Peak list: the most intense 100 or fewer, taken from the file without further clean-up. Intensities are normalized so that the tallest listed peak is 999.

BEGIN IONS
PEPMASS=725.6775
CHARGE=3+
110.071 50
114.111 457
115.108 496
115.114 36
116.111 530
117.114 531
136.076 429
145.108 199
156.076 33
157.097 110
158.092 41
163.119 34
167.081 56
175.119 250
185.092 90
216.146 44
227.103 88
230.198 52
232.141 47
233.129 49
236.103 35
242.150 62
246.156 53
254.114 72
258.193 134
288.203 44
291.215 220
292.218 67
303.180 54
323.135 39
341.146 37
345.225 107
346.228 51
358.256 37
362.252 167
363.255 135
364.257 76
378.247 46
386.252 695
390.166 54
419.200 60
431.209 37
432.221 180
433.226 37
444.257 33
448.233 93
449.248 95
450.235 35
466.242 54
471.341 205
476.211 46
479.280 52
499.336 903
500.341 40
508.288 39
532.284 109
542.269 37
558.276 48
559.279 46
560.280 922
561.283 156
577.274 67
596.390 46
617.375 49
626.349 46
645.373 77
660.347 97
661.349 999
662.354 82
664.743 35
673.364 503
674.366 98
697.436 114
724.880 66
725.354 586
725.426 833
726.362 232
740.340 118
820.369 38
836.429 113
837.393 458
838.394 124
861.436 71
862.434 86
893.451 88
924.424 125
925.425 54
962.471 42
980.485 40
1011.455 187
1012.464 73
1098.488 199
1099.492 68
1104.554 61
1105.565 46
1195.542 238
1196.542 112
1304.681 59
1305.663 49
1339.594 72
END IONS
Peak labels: [(175.119, "y1 +R"), (288.203, "y2 +L"), (448.233, "y3 +C[Carbamidomethyl]"), (577.274, "y4 +E"), (740.340, "y5 +Y"), (837.393, "y6 +P"), (419.200, "y6²⁺"), (924.424, "y7 +S"), (1011.455, "y8 +S"), (1098.488, "y9 +S"), (1195.542, "y10 +P"), (1339.594, "y12 +GS"), (216.146, "b1 +[iTRAQ4plex]-A"), (303.180, "b2 +S"), (432.221, "b3 +E"), (560.280, "b4 +Q"), (673.364, "b5 +I"), (836.429, "b6 +Y"), (893.451, "b7 +G"), (980.485, "b8 +S"), (158.092, "y1-NH3"), (431.209, "y3-NH3"), (820.369, "y6-NH3"), (542.269, "b4-H2O"), (962.471, "b8-H2O"), (532.284, "a4"), (645.373, "a5"), (157.097, "internal-SP-CO"), (167.081, "internal-SP-H2O"), (185.092, "internal-SP"), (242.150, "internal-QI"), (390.166, "internal-PYE"), (136.076, "immonium Y"), (145.108, "tag ion"), (114.111, "reporter"), (115.108, "reporter"), (115.114, "reporter"), (116.111, "reporter"), (117.114, "reporter"), (433.226, "b3 M+1"), (561.283, "b4 M+1"), (674.366, "b5 M+1"), (838.394, "y6 M+1"), (925.425, "y7 M+1"), (1012.464, "y8 M+1"), (1099.492, "y9 M+1"), (1196.542, "y10 M+1")]
Possible peptides: {"[iTRAQ4plex]-ASEQIYGSPSSSPYEC[Carbamidomethyl]LR": "99%"}
Matched intensity: 52% | From protein: Dynactin subunit 1 (Dctn1, O08788) | Taxon: Mus musculus | Order not shown by the fragments: none

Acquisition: Species: Mus musculus. Experimental condition: material: sperm; itraq mix: Cmtm4 knockout and wild type. Enzyme used for proteolysis: trypsin. MS/MS acquired on Q Exactive.